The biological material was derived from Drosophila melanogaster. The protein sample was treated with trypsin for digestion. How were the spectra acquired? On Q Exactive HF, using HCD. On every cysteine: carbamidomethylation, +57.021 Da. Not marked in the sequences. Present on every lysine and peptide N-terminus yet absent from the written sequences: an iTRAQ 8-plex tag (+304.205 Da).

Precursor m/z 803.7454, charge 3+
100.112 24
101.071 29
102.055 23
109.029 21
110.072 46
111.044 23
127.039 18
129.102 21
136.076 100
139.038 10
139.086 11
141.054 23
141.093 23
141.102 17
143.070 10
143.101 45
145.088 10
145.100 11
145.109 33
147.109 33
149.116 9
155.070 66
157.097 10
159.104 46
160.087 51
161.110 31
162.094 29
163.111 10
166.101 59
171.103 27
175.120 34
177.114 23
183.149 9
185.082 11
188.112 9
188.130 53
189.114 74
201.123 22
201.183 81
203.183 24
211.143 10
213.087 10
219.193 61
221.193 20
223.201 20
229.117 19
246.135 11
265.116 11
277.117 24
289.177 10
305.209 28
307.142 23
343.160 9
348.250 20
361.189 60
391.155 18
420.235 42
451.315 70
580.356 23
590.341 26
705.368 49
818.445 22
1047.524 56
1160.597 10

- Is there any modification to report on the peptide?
  Negative.

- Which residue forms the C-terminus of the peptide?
  Lysine, K.

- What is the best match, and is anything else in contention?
  DGIDINDLFEYTEEK
Assignment confidence: almost certain, 99%

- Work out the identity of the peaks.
  451.315 y(1) +K | 580.356 y(2) +E | 420.235 b(1) +D | 590.341 b(3) +GI | 705.368 b(4) +D | 818.445 b(5) +I | 1047.524 b(7) +ND | 1160.597 b(8) +L | 343.160 internal-DIN | 102.055 imm. E | 136.076 imm. Y | 305.209 tag ion